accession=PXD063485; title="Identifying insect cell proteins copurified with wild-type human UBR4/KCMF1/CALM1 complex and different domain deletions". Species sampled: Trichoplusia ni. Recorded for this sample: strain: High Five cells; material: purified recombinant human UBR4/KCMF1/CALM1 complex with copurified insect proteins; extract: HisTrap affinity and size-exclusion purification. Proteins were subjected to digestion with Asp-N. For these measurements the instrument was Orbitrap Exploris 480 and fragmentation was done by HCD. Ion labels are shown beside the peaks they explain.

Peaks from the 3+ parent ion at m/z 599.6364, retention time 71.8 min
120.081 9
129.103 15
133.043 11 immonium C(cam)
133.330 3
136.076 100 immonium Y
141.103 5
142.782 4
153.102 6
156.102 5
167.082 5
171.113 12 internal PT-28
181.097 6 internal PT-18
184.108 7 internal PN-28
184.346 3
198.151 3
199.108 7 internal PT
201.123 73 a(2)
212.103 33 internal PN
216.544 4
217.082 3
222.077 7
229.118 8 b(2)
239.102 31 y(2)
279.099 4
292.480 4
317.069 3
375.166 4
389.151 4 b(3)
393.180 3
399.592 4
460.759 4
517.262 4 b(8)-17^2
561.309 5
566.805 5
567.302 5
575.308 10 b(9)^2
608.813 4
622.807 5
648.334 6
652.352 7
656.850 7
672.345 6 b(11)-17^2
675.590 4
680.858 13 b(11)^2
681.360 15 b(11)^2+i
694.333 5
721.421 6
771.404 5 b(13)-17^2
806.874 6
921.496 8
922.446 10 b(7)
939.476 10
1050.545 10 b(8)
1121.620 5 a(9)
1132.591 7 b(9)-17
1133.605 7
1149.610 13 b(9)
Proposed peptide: DIC(+57.02)YRTLKVPNPTYG
Probability: 99%
Lower-ranked matches: none in contention
Calculated mass: 1795.8927 Da; Error: -3.0 ppm; Intensity explained: 67%; Cleavages seen: 7 of 14; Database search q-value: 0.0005